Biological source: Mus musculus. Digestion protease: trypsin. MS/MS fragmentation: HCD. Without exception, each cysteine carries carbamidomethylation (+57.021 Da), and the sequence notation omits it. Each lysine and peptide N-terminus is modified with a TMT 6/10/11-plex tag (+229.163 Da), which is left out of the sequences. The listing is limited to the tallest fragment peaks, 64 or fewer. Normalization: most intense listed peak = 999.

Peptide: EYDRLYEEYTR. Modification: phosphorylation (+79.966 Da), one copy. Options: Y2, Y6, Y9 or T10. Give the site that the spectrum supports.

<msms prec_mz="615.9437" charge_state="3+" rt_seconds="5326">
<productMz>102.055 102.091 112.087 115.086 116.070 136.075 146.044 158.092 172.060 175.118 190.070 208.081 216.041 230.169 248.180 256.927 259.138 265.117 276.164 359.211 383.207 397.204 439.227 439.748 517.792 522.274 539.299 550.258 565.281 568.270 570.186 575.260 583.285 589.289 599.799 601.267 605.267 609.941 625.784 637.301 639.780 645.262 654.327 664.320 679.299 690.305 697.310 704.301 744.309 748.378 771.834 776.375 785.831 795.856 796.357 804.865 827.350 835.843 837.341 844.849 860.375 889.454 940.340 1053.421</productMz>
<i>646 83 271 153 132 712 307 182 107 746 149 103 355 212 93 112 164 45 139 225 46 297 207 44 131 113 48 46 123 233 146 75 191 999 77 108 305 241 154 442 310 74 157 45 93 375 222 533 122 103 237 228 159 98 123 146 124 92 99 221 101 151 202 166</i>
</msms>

Result: site Y6, EYDRLY(ph)EEYTR. The signal assigned to y4 at 568.270, b7^2 at 639.780 and b8^2 at 704.301 is compatible with Y6 and not with Y9. Judged by b4^2 at 397.204, y8^2 at 605.267 and b3 at 637.301, the fit is to Y6 and not to Y2. Checked against y4 at 568.270, b7^2 at 639.780 and b8^2 at 704.301: Y6 fits, no fit for T10.

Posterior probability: 0.99
Fragment annotation:
imm(E): 102.055
imm(R-NH3): 112.087
imm(Y): 136.075
y1-NH3: 158.092
y1: 175.118
imm(Y(ph)): 216.041
intact tag: 230.169
y2-NH3: 259.138
int(YT): 265.117
y2: 276.164
b1: 359.211
b4^2: 397.204
y3: 439.227
b2: 522.274
y4-H2O: 550.258
y4: 568.270
b6^2: 575.260
precursor-H3PO4^3: 583.285
y8^2: 605.267
precursor-H2O^3: 609.941
b3: 637.301
b7^2: 639.780
y5-H2O: 679.299
y5: 697.310
b8^2: 704.301
y10^2: 744.309
b4-NH3: 776.375
b9^2: 785.831
b10-H2O^2: 827.350
b5-NH3: 889.454
y6: 940.340
y7: 1053.421